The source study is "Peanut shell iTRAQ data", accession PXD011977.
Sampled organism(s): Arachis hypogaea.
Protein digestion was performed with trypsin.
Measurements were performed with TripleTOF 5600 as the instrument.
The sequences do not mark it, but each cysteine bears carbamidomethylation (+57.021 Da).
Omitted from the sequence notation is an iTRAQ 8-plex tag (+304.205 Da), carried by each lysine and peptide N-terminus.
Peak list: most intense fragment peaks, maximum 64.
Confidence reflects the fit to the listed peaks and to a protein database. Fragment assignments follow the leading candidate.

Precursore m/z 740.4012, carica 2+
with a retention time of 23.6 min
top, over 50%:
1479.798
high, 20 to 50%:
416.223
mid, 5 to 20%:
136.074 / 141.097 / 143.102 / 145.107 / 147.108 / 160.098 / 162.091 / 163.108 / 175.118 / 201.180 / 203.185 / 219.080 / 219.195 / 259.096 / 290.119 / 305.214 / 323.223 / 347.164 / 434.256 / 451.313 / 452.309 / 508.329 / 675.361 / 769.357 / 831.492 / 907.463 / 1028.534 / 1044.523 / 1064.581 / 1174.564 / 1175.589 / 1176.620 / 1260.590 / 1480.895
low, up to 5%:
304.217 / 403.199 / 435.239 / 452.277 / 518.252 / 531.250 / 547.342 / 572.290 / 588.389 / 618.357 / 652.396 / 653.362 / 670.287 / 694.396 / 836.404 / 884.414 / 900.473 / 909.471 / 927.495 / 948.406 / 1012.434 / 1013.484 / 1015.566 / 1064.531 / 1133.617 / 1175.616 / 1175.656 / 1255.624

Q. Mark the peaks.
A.
| m/z | ion |
|---|---|
| 175.118 | y(1) |
| 416.223 | y(4) |
| 531.250 | y(5) |
| 927.495 | y(9) |
| 1028.534 | y(10) |
| 452.277 | b(1) |
| 652.396 | b(3) |
| 1064.581 | b(7) |
| 909.471 | y(9)-H2O |
| 1479.798 | p |
| 305.214 | tag ion |

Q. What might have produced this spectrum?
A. FTVSLPDGPSR
Chance of being right: 99%

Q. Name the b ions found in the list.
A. b1, b3 and b7.

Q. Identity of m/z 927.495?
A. Assignment for m/z 927.495: y(9), i.e. the last 9 residues (VSLPDGPSR), charge 1+.

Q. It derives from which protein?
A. Homogentisate 1,2-dioxygenase (Ahy_A03g014671, A0A445DYC4), residues 193 to 203.

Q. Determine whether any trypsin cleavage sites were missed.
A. None.